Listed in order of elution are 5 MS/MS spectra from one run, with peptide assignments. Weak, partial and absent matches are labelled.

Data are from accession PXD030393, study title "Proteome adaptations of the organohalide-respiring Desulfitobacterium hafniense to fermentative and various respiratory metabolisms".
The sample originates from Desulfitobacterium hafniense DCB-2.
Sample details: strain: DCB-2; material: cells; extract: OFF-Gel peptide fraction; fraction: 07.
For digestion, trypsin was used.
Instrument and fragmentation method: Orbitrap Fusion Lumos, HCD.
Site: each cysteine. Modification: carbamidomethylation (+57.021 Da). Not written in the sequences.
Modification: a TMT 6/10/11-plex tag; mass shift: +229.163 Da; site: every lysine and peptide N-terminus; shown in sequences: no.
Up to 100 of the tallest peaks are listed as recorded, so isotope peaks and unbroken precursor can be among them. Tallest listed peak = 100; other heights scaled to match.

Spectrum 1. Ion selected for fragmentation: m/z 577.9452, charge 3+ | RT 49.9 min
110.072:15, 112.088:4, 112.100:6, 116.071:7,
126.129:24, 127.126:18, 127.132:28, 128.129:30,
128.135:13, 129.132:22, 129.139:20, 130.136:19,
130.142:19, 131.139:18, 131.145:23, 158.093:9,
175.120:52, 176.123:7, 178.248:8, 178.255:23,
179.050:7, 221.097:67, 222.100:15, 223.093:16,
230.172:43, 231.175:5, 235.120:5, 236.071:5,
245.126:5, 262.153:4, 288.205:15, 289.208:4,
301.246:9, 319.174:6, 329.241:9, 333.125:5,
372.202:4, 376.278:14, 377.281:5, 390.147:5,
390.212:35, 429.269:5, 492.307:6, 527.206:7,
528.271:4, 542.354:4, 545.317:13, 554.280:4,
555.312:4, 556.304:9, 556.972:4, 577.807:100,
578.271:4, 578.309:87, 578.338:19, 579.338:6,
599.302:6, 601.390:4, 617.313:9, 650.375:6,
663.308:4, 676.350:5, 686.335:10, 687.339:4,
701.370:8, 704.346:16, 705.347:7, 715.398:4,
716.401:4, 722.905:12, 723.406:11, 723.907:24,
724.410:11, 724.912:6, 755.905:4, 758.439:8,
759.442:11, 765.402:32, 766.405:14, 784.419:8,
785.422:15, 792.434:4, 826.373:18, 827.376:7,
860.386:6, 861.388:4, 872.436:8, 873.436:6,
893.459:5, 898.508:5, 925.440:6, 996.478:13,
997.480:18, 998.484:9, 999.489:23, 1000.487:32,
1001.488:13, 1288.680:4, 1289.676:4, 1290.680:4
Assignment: QDGSSPAPHVHGPGC
Est. probability: 90%
Mods: only the fixed ones | Monoisotopic mass: 1730.7998 Da | Bonds covered: 8 of 14 | Species: Desulfitobacterium hafniense | Residues the ladder does not order: Q1-S4, P6-A7, P8-V10
Matched peaks:
230.17 whole tag
128.13 reporter ion
127.13 reporter ion
126.13 reporter ion
131.15 reporter ion
129.13 reporter ion
129.14 reporter ion
130.14 reporter ion
130.14 reporter ion
131.14 reporter ion
127.13 reporter ion
704.35 b5+
110.07 imm. H
128.14 reporter ion
686.34 b5-H2O+
617.31 b4+
872.44 b7+
527.21 y5+
705.35 b5+ isotope
179.05 y1+
860.39 y8+
873.44 b7+ isotope
599.30 b4-H2O+
676.35 a5+
236.07 y2+
231.18 whole tag isotope
333.13 y3+
390.15 y4+
687.34 b5-H2O+ isotope
861.39 y8+ isotope

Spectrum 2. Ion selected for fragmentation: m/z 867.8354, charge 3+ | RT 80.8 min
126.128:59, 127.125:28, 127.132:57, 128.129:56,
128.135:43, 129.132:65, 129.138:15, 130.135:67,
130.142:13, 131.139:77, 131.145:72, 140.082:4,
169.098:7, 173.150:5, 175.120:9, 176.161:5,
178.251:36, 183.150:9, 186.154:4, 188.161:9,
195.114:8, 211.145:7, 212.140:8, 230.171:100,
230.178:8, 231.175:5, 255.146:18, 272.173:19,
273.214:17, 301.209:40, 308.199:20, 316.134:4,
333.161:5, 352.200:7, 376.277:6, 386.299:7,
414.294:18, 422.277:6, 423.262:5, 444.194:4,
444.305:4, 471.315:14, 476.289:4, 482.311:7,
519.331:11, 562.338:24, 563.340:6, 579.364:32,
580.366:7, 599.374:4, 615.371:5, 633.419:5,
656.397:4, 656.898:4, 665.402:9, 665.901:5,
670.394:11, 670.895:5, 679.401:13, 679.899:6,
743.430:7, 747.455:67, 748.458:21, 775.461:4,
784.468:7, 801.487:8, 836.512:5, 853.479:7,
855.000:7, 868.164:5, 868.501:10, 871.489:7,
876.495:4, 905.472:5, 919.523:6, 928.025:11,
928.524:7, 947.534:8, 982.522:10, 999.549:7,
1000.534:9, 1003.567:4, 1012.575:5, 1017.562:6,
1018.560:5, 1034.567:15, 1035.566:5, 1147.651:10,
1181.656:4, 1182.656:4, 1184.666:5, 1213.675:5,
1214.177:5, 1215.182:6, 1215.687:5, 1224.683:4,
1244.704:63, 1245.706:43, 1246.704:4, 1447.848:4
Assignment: not identified

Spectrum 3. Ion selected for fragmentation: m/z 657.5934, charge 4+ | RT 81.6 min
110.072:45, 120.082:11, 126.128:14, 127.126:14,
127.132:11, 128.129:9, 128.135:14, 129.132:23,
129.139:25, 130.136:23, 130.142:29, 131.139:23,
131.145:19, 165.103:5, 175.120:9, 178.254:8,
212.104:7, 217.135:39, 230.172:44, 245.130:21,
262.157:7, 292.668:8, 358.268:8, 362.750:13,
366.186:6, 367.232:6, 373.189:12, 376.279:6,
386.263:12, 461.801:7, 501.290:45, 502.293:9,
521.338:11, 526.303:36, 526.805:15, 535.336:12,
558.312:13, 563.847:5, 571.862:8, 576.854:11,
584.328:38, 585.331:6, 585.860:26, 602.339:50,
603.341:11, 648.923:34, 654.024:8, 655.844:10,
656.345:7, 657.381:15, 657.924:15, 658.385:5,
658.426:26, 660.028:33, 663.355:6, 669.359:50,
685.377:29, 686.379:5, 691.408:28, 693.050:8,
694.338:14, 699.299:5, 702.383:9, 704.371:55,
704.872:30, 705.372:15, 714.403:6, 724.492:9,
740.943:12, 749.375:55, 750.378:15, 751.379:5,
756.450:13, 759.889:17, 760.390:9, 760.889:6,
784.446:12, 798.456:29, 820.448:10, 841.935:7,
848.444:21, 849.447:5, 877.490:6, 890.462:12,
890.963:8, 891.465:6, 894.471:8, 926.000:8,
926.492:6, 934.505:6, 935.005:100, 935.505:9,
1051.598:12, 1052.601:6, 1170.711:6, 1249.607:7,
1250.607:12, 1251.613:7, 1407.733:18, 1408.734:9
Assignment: GVDTM[Oxidation]VPFQPSGDKPVYCR
Est. probability: 99%
Mods: oxidation on M5 | Monoisotopic mass: 2626.3289 Da | Bonds covered: 11 of 18 | Species: Desulfitobacterium hafniense | Residues the ladder does not order: G1-V2, F8-Q9, S11-D13, P15-C18
Matched peaks:
749.38 b5+
704.37 y10++
602.34 b4+
501.29 b3+
230.17 whole tag
584.33 b4-H2O+
526.30 y6++
704.87 y10++ isotope
685.38 b5-CH4SO+
130.14 reporter ion
129.14 reporter ion
131.14 reporter ion
130.14 reporter ion
129.13 reporter ion
848.44 b6+
131.15 reporter ion
1407.73 y10+
759.89 y11-NH3++
750.38 b5+ isotope
705.37 y10++ 2nd isotope
526.81 y6++ isotope
694.34 y5+
126.13 reporter ion
128.14 reporter ion
127.13 reporter ion
1051.60 y6+
373.19 internal PFQ
386.26 b2+
784.45 b6-CH4SO+
890.46 y13++
120.08 imm. F
603.34 b4+ isotope
127.13 reporter ion
655.84 y9++
820.45 a6+
1408.73 y10+ isotope
175.12 y1+
128.13 reporter ion
760.39 y11-NH3++ isotope
502.29 b3+ isotope
890.96 y13++ isotope
358.27 a2+
841.94 y12++
656.35 y9++ isotope
891.47 y13++ 2nd isotope
585.33 b4-H2O+ isotope
760.89 y11-NH3++ 2nd isotope
1052.60 y6+ isotope
714.40 internal PSGDK
849.45 b6+ isotope
751.38 b5+ 2nd isotope
686.38 b5-CH4SO+ isotope

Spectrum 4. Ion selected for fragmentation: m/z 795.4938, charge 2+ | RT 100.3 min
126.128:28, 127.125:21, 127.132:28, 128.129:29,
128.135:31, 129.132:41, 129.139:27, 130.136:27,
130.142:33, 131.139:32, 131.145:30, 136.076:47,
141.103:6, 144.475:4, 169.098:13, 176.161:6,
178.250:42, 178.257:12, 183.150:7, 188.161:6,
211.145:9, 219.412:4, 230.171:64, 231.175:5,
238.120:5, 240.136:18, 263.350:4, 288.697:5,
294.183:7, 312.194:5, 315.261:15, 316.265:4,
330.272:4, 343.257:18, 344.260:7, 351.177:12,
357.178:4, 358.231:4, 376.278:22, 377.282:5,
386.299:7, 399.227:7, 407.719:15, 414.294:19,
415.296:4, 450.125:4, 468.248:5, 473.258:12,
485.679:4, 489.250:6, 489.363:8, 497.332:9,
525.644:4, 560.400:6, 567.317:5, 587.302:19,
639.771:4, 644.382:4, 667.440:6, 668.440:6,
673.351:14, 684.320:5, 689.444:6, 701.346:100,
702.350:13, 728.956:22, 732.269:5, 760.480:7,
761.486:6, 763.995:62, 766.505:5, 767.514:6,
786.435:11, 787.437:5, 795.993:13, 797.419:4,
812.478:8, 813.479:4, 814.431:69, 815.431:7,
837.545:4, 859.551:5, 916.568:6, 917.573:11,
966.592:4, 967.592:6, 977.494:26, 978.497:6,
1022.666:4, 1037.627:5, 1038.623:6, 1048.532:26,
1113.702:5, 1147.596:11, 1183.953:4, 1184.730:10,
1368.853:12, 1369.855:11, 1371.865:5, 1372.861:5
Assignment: LAM[Oxidation]LGVAEALK
Est. probability: 90%
Mods: oxidation on M3 | Monoisotopic mass: 1588.9628 Da | Bonds covered: 9 of 10 | Species: Desulfitobacterium hafniense | Residues the ladder does not order: M3-L4
Matched peaks:
230.17 whole tag
129.13 reporter ion
130.14 reporter ion
131.14 reporter ion
128.14 reporter ion
131.15 reporter ion
128.13 reporter ion
127.13 reporter ion
126.13 reporter ion
130.14 reporter ion
129.14 reporter ion
376.28 y1+
127.13 reporter ion
414.29 b2+
343.26 b1+
315.26 a1+
497.33 b3-CH4SO+
489.36 y2+
344.26 b1+ isotope
386.30 a2+
760.48 y5+
761.49 y5+ isotope
916.57 y7+
1038.62 b9-CH4SO+ isotope
560.40 y3+
667.44 b5-CH4SO+
689.44 y4+
859.55 y6+
231.18 whole tag isotope
766.51 b6-CH4SO+
1037.63 b9-CH4SO+
377.28 y1+ isotope
966.59 b8-CH4SO+
837.55 b7-CH4SO+
316.27 a1+ isotope
415.30 b2+ isotope

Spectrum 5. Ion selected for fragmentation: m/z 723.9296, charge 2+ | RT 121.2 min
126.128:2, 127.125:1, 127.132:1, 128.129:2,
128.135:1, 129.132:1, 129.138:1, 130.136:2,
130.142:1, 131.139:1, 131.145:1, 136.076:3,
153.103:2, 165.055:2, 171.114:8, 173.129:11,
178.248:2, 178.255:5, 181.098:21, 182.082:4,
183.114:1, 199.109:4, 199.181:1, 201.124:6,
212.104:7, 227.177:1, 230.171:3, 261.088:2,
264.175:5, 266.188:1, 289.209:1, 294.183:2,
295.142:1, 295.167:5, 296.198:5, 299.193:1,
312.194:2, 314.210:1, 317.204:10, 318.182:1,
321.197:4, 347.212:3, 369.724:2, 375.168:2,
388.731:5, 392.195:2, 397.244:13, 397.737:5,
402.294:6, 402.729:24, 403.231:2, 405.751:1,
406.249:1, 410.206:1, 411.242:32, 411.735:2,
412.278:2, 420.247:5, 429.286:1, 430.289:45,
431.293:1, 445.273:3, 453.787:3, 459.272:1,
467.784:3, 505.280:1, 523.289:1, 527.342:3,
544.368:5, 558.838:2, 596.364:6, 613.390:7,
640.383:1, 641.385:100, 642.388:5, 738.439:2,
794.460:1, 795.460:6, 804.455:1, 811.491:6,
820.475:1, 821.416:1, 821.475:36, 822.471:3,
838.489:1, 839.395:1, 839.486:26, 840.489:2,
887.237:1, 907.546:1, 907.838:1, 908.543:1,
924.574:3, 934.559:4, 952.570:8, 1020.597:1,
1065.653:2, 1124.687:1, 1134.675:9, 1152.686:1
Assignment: SLPNPTILSLY
Est. probability: 99%
Mods: only the fixed ones | Monoisotopic mass: 1445.8333 Da | Bonds covered: 10 of 10 | Species: Desulfitobacterium hafniense | Residues the ladder does not order: none
Matched peaks:
641.39 b4+
430.29 b2+
821.48 b6-H2O+
839.49 b6+
181.10 internal PT-H2O
173.13 internal LS-CO
317.20 b1+
1134.68 b9-H2O+
171.11 internal PT-CO
952.57 b7+
613.39 a4+
212.10 internal PN
201.12 internal LS
402.29 a2+
811.49 a6+
296.20 internal ILS-H2O
642.39 b4+ isotope
295.17 y2+
182.08 y1+
199.11 internal PT
934.56 b7-H2O+
230.17 whole tag
924.57 a7+
822.47 b6-H2O+ isotope
527.34 b3+
136.08 imm. Y
412.28 b2-H2O+
294.18 internal PTI-H2O
738.44 b5+
840.49 b6+ isotope
130.14 reporter ion
1065.65 b8+
126.13 reporter ion
128.13 reporter ion
312.19 internal PTI
127.13 reporter ion
129.13 reporter ion
131.14 reporter ion
128.14 reporter ion
130.14 reporter ion
289.21 a1+
314.21 internal ILS
127.13 reporter ion
227.18 internal IL
523.29 internal PNPTI
183.11 internal LS-H2O
131.15 reporter ion
1152.69 b9+
199.18 internal IL-CO
431.29 b2+ isotope
410.21 internal PNPT
129.14 reporter ion
1124.69 a9+